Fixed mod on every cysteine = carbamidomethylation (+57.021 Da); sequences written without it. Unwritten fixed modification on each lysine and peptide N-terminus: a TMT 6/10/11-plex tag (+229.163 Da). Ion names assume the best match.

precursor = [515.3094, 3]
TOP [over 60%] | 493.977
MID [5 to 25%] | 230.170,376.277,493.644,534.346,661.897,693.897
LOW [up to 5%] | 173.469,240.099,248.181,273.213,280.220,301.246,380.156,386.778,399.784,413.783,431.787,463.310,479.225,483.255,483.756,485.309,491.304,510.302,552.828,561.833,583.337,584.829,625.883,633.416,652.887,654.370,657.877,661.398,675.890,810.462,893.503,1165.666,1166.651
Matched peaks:
mz,ion
376.277,y1 +K
491.304,y2 +D
654.370,y3 +Y
810.462,y5 +GV
584.829,b6²⁺
893.503,y6-CH4SO
493.977,parent-CH4SO³⁺
230.170,tag ion
Candidate sequences:
* KM(+15.99)GVYDK (confidence 90%)
Modifications: oxidation on M2 | Molecular formula: C61[13C]12H121N12[15N]3O18S | Calculated monoisotopic mass: 1542.9048 Da | Precursor error: +1.0 ppm | Explained intensity: 54% | Cleavages seen: 4 of 6 | Precursor neutral mass: 1542.906 Da | Stretches of unproven order: K1-M2, G3-V4

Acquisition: The sample was taken from Chlamydomonas reinhardtii. The study examines extracellular vesicles released by the green microalga Chlamydomonas reinhardtii at different growth stages and under nitrogen depletion. EV proteomes were compared across logarithmic growth, nitrogen depletion and plateau (stationary) stage cultures, each in triplicate. Experimental condition: material: extracellular vesicles from culture medium. Digested with trypsin. Mass spectrometer: Orbitrap Fusion. Fragmentation method: HCD.